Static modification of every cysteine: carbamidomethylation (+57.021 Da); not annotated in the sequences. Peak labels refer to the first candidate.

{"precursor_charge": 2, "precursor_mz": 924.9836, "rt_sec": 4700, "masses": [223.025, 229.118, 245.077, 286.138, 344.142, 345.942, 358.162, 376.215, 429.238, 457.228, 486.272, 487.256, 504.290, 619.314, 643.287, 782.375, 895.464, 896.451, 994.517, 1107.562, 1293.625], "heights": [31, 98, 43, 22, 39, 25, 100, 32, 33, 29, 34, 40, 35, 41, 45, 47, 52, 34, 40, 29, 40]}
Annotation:
- 358.162: b(3)
- 229.118: b(2)
- 895.464: y(7)
- 782.375: y(6)
- 245.077: int. DE
- 619.314: y(5)
- 994.517: y(8)
- 487.256: y(4)-NH3
- 486.272: y(4)-H2O
- 429.238: a(4)
- 376.215: y(3)
- 457.228: b(4)
- 286.138: int. VDA
Candidates:
1. LDEVVDALVLYDQTQK	0.99
Mods: none; Chemical formula: C82H133N19O29; Error: +0.5 ppm; Backbone bonds with an ion: 8 of 15; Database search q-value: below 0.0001; From protein: Peptide chain release factor 1 (prfA, Q04KR4); Residues: 338-353; Protein's organism: Streptococcus pneumoniae; Precursor neutral mass: 1847.953 Da

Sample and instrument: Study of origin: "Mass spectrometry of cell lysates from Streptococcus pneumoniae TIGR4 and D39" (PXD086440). The study's record names Streptococcus pneumoniae TIGR4 and Streptococcus pneumoniae D39. Conditions of this sample: strain: D39; genotype: wild type; material: cell lysate; extract: size-exclusion fractions 4-5, >10 kDa, SDS-PAGE band. The sample was digested using trypsin. Spectra from Q Exactive HF.